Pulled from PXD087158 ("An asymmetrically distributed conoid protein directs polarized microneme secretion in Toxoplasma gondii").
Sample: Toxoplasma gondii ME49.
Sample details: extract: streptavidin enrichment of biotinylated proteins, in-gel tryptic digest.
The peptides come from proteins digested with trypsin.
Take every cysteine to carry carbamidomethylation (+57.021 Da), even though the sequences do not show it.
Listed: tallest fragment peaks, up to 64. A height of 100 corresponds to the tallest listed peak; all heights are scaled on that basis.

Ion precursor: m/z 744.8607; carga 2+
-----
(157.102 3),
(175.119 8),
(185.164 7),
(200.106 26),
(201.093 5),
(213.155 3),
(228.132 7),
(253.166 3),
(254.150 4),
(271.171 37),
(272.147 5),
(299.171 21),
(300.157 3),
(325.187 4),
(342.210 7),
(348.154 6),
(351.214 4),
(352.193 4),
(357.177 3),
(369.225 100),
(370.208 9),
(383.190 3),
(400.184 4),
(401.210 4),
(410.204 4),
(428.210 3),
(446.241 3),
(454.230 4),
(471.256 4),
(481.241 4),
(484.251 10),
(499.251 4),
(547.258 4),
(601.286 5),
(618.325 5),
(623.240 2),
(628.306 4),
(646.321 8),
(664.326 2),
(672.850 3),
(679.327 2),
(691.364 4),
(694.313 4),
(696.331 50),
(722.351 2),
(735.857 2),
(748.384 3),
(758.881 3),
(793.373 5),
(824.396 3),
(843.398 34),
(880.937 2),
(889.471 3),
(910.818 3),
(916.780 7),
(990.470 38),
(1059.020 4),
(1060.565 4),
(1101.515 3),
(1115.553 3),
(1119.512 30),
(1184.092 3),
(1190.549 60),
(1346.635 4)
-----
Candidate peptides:
1. AAGVAEFFPDDPPR 99%
PTMs: none; Calculated mass: 1487.7045 Da; Precursor error: +1.6 ppm; Bond coverage: 10 of 13; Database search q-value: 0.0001; From protein: Transmembrane protein (TGME49_311230, A0A125YPQ0); Residues: 3587-3600; Protein's organism: Toxoplasma gondii
Peaks accounted for:
* 175.119 = y1
* 200.106 = b3
* 299.171 = b4
* 300.157 = int VAE
* 348.154 = int AEF
* 351.214 = y3-H2O
* 357.177 = int GVAE
* 369.225 = y3
* 370.208 = b5
* 471.256 = a6
* 481.241 = b6-H2O
* 484.251 = y4
* 499.251 = b6
* 618.325 = a7
* 628.306 = b7-H2O
* 646.321 = b7
* 696.331 = y6
* 735.857 = precursor-H2O 2+
* 843.398 = y7
* 990.470 = y8
* 1119.512 = y9
* 1190.549 = y10
* 1346.635 = y12